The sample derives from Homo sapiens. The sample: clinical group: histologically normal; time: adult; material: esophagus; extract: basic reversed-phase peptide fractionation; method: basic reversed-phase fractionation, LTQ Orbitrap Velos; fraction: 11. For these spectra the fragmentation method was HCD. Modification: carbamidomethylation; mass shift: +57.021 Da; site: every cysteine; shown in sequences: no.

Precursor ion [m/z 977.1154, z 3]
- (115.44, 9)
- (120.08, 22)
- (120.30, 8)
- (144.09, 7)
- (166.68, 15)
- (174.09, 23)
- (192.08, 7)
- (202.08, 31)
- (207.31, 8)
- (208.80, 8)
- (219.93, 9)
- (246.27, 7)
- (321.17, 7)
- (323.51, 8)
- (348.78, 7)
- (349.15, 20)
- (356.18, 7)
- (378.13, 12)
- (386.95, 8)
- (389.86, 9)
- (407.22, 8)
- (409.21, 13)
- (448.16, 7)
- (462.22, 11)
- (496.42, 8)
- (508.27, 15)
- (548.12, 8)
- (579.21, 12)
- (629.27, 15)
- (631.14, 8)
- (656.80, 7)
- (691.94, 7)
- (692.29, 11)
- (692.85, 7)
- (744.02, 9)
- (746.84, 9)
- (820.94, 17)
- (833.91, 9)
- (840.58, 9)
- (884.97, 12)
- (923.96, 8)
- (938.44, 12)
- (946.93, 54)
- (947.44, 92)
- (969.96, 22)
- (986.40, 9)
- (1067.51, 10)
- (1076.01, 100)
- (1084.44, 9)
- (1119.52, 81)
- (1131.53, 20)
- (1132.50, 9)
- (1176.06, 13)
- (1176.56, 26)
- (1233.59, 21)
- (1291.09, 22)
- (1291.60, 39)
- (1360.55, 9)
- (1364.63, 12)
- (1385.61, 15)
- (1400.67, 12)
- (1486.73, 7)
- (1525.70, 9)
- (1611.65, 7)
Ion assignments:
y4: 462.22
y9: 1131.53
y12 +GLV: 1400.67
y17²⁺: 969.96
y19²⁺ +PD: 1076.01
y20²⁺ +S: 1119.52
y21²⁺ +L: 1176.06
y22²⁺ +D: 1233.59
y23²⁺ +D: 1291.09
y24²⁺ +F: 1364.63
b2 +NS: 202.08
b3 +F: 349.15
b5 +DD: 579.21
b6 +L: 692.29
y19-NH3²⁺: 1067.51
a2: 174.09
internal FDD: 378.13
F immonium: 120.08
y21²⁺+i: 1176.56
y23²⁺+i: 1291.60
Call: NSFDDLSPDCLGHAGLVYEYTLGEEK, probability 0.90
Modified residues: only the fixed ones | Theoretical neutral mass: 2928.3124 Da | Mass error: +4.1 ppm | Explained intensity: 49% | Protein match: T-complex protein 1 subunit zeta (CCT6A, P40227) | Taxon: Homo sapiens | Neutral mass: 2928.324 Da | Order not fixed by the main ion series: N1-S2, P8-D9, C10-A14, G15-V17, Y18-L22, G23-K26